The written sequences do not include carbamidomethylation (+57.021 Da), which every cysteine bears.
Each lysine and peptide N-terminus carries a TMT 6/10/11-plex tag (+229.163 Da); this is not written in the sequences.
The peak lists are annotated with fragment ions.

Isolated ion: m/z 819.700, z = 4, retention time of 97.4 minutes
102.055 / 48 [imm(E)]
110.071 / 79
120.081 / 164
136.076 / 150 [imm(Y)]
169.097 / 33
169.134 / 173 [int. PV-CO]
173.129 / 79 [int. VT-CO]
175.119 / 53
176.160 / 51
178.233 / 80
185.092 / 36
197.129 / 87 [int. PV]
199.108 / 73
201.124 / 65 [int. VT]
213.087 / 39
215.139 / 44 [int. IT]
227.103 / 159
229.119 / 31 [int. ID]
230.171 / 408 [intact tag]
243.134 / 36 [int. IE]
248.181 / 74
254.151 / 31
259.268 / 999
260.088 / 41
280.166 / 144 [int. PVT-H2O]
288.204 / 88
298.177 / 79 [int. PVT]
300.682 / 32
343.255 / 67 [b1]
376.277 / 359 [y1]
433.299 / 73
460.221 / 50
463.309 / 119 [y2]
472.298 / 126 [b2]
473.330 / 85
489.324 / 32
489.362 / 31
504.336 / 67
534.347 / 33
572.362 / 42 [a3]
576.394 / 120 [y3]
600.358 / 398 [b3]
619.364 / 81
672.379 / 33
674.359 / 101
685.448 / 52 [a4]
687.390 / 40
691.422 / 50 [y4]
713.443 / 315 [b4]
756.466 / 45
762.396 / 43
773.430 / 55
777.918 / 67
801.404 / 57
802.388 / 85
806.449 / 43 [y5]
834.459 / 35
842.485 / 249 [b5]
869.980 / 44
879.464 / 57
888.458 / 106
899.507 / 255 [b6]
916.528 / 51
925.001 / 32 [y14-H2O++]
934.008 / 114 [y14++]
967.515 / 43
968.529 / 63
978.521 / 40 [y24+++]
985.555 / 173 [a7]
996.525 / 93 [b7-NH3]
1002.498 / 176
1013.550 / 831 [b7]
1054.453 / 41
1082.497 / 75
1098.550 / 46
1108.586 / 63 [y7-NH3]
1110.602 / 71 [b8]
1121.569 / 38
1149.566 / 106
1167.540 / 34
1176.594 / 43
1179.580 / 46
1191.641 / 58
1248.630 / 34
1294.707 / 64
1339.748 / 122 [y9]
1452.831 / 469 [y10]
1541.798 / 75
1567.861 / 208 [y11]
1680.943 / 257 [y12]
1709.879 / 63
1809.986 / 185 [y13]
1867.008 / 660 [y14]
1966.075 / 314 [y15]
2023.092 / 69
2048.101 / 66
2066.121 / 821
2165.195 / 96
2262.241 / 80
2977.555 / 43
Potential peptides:
#1 IEQIEGNPVTVGEIDITLYRDDLSK, probability 0.99
Chemical formula: C139[13C]8H241N33[15N]2O48
Calculated mass: 3274.7702 Da
Share of listed intensity explained: 57%
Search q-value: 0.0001
Taxon: Bacillus subtilis
Measured neutral mass: 3274.771 Da

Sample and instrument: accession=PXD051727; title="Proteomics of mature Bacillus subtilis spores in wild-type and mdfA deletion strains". The sample under study is from Bacillus subtilis PY79. Sample conditions: strain: PY79; material: mature spores; extract: high pH reversed-phase peptide fraction; fraction: 3. The peptides result from digestion with trypsin. The experiment used Orbitrap Fusion as its mass spectrometer.